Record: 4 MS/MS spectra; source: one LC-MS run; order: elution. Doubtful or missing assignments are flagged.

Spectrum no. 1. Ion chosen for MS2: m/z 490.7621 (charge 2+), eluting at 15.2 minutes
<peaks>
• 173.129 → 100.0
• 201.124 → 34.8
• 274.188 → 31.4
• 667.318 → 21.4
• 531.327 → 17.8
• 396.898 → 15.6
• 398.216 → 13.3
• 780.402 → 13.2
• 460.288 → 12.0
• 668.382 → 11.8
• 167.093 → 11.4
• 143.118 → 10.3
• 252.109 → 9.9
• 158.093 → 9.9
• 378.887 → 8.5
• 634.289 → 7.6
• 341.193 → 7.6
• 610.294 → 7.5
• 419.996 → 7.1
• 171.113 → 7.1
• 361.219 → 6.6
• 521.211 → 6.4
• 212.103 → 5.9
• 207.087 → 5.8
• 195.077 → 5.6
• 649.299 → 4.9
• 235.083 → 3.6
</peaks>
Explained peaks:
143.118	int. IG-CO
171.113	int. IG
173.129	a2+
201.124	b2+
252.109	int. GH(+57.02)
341.193	y2+
398.216	y3+
610.294	y5+
667.318	y6+
780.402	y7+
Match: TVIGPDGH(+57.02)K (confidence 70%); or other (confidence 30%)

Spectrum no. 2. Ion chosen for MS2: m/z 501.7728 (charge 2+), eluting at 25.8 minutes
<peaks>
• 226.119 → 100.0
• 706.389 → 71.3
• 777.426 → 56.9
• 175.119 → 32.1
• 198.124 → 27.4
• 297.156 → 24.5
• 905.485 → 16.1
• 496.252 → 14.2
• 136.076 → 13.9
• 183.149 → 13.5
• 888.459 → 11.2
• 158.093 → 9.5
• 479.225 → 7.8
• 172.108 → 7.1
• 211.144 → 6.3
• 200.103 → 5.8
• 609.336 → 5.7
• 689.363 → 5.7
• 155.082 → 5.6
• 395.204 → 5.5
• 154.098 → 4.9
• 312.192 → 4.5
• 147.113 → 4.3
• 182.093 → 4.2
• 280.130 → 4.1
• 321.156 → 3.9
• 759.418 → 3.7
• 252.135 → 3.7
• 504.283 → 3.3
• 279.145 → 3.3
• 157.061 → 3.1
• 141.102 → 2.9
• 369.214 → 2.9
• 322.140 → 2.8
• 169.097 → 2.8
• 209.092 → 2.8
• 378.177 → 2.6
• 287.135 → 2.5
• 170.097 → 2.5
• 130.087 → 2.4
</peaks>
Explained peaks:
136.076	immonium Y
141.102	int. AP-CO
158.093	y1-NH3+
169.097	int. AP
172.108	int. QA-CO
175.119	y1+
183.149	int. PI-CO
198.124	a2+
200.103	int. QA
209.092	b2-NH3+
211.144	int. PI
226.119	b2+
279.145	b3-H2O+
280.130	b3-NH3+
297.156	b3+
312.192	int. PIT
321.156	y2-NH3+
322.140	int. TGY
369.214	int. PITG
378.177	y3-NH3+
395.204	y3+
479.225	y4-NH3+
496.252	y4+
609.336	y5+
689.363	y6-NH3+
706.389	y6+
759.418	y7-H2O+
777.426	y7+
888.459	y8-NH3+
905.485	y8+
Match: PQAPITGYR (confidence 99%)

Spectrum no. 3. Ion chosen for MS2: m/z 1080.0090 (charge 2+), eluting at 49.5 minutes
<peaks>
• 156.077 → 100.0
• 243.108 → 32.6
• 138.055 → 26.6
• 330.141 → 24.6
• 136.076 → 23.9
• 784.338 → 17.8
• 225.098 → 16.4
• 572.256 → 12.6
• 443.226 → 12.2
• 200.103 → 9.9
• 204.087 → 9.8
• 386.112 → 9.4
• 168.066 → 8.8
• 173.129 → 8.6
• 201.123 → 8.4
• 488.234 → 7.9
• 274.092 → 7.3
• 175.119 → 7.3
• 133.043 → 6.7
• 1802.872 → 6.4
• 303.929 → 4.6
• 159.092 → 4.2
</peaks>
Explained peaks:
136.076	immonium Y
156.077	y1+
159.092	immonium W
173.129	int. LS-CO
201.123	int. LS
225.098	y2-H2O+
243.108	y2+
330.141	y3+
443.226	y4+
572.256	b4+
784.338	b6+
Match: NWRDPDQTEGLGLAYLSSH (confidence 90%)

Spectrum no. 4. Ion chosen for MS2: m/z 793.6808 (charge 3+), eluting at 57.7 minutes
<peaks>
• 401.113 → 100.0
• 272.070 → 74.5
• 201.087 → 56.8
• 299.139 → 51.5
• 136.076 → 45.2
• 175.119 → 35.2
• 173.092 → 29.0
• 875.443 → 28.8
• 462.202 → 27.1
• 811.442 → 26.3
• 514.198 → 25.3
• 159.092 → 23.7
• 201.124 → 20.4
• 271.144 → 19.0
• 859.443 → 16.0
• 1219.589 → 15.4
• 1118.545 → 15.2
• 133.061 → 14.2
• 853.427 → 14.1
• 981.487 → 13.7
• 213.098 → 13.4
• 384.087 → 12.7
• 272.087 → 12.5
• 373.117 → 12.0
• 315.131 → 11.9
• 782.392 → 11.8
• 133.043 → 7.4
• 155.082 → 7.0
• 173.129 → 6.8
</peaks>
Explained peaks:
133.043	immonium C(cam)
175.119	y1+
272.070	b2+
373.117	a3+
384.087	b3-NH3+
401.113	b3+
514.198	b4+
811.442	y7-CH4SO+
875.443	y7+
Match: C(+39.99)QEILSVDC(+57.02)STNNPSQM(+15.99)QLR (confidence 35%); or C(+39.99)QEILSVDC(+57.02)STNNP(+15.99)SQMQLR (confidence 5%); or other (confidence 60%)

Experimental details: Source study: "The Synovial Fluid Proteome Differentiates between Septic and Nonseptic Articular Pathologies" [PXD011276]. The biological source of the sample is Equus caballus. The study profiles the equine synovial fluid proteome to find protein markers that separate septic from non-septic joint disease, and osteoarthritis from osteochondrosis. Synovial fluid from clinically diagnosed horses and from healthy abattoir joints was compared by label-free quantitative proteomics. The runs here cover the healthy, osteoarthritis and osteochondrosis groups. Sample details: material: synovial fluid; health: healthy; collection: post mortem, abattoir; extract: ProteoMiner low-abundance protein enrichment, on-bead tryptic digest. Enzymatic digestion was performed using trypsin. Data were collected on Q Exactive.